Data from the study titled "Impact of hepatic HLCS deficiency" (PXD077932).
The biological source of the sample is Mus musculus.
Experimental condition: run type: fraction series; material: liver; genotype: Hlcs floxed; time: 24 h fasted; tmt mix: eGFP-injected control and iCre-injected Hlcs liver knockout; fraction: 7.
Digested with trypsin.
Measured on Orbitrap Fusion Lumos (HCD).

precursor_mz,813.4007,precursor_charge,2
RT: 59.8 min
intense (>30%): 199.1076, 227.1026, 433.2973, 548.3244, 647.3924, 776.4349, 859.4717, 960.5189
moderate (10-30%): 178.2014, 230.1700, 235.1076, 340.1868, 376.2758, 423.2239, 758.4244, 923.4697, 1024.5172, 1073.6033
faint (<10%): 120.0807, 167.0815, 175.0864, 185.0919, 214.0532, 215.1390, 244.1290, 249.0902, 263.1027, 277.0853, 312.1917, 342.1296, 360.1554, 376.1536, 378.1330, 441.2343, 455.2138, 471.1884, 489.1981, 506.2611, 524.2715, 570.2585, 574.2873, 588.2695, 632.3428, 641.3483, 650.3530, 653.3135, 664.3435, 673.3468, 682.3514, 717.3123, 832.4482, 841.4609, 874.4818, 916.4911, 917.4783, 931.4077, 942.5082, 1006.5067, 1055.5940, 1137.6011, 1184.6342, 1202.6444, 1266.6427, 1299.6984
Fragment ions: y2 = 433.2973 | PE internal = 227.1026 | y3 = 548.3244 | y7-CH4SO = 960.5189 | y5 = 776.4349 | y4 = 647.3924 | y6-CH4SO = 859.4717 | PE-CO internal = 199.1076 | PEL internal = 340.1868 | cleaved tag = 230.1700 | y8-CH4SO = 1073.6033 | a2 = 235.1076 | y7 = 1024.5172 | y1 = 376.2758 | y5-H2O = 758.4244 | y6 = 923.4697 | y9-CH4SO = 1202.6444 | b2 = 263.1027 | TM[Oxidation] internal = 249.0902 | PELT internal = 441.2343 | y10-CH4SO = 1299.6984 | b4 = 489.1981 | immonium F = 120.0807 | y8 = 1137.6011 | TM[Oxidation]E internal = 378.1330 | b3 = 360.1554 | PELTM[Oxidation]E internal = 717.3123 | M[Oxidation]E internal = 277.0853 | y10(2+) = 682.3514 | y10-CH4SO(2+) = 650.3530 | LT internal = 215.1390 | y7-H2O = 1006.5067 | y9 = 1266.6427 | y10-H2O(2+) = 673.3468 | M[Oxidation]EV internal = 376.1536 | b4-H2O = 471.1884 | PELTM[Oxidation] internal = 588.2695
Match: DFPELTM[Oxidation]EVDGK[TMT6plex] - confident
Monoisotopic mass: 1624.7857 Da
Backbone bonds with an ion: 10 of 11
Protein: V-type proton ATPase catalytic subunit A (Atp6v1a, P50516)
Protein's organism: Mus musculus
Stretches of unproven order: D1-F2